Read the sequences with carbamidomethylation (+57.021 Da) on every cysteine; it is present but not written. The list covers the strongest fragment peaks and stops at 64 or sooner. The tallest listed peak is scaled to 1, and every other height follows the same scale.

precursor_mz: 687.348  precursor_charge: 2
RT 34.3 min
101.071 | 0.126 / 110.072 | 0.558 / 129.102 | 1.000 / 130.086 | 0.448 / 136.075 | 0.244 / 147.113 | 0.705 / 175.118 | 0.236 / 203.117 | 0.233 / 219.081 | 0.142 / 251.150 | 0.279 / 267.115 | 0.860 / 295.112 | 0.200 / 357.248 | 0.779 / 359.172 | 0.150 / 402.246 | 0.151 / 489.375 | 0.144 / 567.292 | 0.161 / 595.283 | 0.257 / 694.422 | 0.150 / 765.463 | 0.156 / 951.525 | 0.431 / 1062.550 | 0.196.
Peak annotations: 147.113 [y1 +K] | 357.248 [y3 +PL] | 694.422 [y6 +SHL] | 765.463 [y7 +A] | 951.525 [y9 +GE] | 295.112 [b2 +M[+15.9949]F] | 129.102 [y1-H2O] | 130.086 [y1-NH3] | 1062.550 [y10-NH3] | 359.172 [b3-CH4SO] | 267.115 [a2] | 251.150 [internal-HL] | 101.071 [imm. Q] | 110.072 [imm. H]
Candidate: M[+15.9949]FQGEASHLPLK [very high]
PTMs: oxidation on M1
Theoretical neutral mass: 1372.6809 Da
Share of listed intensity explained: 79%
Bonds covered: 6 of 11
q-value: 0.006
Measured neutral mass: 1372.681 Da

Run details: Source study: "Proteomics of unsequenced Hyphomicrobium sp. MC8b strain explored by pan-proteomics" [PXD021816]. Taxonomy: Hyphomicrobium sp. MC8b. The sample: strain: MC8b; material: cells; medium: mineral minimal medium; time: exponential phase; genome: PRJEB40967. Enzyme: trypsin. Spectrometer: Q Exactive HF.